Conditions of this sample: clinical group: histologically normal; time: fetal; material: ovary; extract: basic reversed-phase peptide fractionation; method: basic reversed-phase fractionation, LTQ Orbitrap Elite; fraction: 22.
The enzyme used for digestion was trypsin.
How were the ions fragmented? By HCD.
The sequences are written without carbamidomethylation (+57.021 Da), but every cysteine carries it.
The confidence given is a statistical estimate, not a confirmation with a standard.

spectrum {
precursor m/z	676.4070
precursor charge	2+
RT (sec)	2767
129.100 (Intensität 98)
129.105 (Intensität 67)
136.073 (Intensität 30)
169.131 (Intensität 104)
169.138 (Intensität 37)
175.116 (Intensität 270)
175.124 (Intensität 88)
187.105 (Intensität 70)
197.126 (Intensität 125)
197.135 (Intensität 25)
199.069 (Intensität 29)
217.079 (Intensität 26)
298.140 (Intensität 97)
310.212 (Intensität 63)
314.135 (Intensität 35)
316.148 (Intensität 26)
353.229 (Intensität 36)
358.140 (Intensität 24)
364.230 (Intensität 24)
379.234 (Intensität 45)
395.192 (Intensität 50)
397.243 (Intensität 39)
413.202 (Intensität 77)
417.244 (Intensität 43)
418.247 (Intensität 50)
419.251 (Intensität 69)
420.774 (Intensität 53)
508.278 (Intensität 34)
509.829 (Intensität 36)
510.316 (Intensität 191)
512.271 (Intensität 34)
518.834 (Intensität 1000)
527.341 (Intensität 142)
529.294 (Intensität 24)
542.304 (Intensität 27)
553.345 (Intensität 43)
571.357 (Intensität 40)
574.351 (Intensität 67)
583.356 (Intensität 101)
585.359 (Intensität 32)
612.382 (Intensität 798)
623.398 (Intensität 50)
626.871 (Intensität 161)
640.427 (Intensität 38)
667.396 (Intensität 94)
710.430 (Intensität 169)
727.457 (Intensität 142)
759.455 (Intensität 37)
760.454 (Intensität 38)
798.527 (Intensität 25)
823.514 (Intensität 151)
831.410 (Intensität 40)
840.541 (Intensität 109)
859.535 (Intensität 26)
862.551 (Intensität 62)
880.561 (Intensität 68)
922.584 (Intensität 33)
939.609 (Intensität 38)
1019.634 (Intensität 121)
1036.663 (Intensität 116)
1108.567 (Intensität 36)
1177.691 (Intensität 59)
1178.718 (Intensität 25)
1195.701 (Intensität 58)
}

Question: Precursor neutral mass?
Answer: 1350.799 Da [(m/z − 1.00728) × 2].

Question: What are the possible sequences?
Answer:
  VSEPVLSLPVRR: firm

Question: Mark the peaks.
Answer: {"y1": 175.116, "b2": 187.105, "b3-H2O": 298.140, "int(PVL)": 310.212, "int(SEP)": 314.135, "b3": 316.148, "int(PVR)": 353.229, "y6++": 364.230, "b4-H2O": 395.192, "int(PVLS)": 397.243, "b4": 413.202, "y7++": 420.774, "y9-H2O++": 509.829, "y4-NH3": 510.316, "b5": 512.271, "y9++": 518.834, "y4": 527.341, "y10-H2O++": 574.351, "y10++": 583.356, "y5-NH3": 623.398, "y11++": 626.871, "y5": 640.427, "precursor-H2O++": 667.396, "y6-NH3": 710.430, "y6": 727.457, "y7-NH3": 823.514, "y7": 840.541, "y8-NH3": 922.584, "y8": 939.609, "y9-NH3": 1019.634, "y9": 1036.663, "b11": 1177.691}

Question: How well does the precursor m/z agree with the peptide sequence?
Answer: The error is +0.8 ppm relative to the theoretical m/z of 676.4064.

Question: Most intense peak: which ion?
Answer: It is y9++ at m/z 518.834: the last 9 residues (PVLSLPVRR), charge 2+.